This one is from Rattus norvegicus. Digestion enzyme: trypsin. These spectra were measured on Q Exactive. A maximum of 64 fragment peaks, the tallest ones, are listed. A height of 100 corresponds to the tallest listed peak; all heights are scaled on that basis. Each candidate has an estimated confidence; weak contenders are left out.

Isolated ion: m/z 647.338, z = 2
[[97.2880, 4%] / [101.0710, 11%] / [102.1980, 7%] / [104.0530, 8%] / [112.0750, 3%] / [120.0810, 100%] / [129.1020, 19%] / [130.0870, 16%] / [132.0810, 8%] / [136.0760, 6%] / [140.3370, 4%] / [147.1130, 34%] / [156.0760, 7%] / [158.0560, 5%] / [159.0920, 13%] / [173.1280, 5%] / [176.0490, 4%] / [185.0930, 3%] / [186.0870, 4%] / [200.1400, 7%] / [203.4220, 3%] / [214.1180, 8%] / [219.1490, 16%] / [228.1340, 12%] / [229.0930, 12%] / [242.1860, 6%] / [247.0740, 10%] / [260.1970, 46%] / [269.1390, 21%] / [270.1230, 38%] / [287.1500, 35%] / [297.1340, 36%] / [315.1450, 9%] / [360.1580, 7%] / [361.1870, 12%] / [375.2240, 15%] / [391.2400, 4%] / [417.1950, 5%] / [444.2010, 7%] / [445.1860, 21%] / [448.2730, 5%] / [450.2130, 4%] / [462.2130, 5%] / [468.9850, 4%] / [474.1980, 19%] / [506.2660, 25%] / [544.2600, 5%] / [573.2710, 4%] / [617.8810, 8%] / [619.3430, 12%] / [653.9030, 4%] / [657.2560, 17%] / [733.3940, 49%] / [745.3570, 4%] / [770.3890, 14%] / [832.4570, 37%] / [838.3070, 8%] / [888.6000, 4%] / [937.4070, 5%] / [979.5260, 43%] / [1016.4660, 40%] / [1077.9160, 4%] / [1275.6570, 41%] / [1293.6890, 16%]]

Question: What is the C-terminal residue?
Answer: Lysine, written K.

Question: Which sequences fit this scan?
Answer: QWFVNIMDIK
ID confidence: secure
Competing matches: n/a

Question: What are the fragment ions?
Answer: 147.1130 = y_1, 260.1970 = y_2, 375.2240 = y_3, 506.2660 = y_4, 619.3430 = y_5, 733.3940 = y_6, 832.4570 = y_7, 979.5260 = y_8, 315.1450 = b_2, 462.2130 = b_3, 129.1020 = y_1-18, 130.0870 = y_1-17, 242.1860 = y_2-18, 297.1340 = b_2-18, 444.2010 = b_3-18, 445.1860 = b_3-17, 544.2600 = b_4-17, 770.3890 = b_6-18, 1016.4660 = b_8-18, 101.0710 = a_1, 287.1500 = a_2, 200.1400 = int NI-28, 214.1180 = int VN, 228.1340 = int NI, 247.0740 = int MD, 360.1580 = int IMD, 361.1870 = int FVN, 474.1980 = int NIMD, 104.0530 = immonium M, 120.0810 = immonium F, 159.0920 = immonium W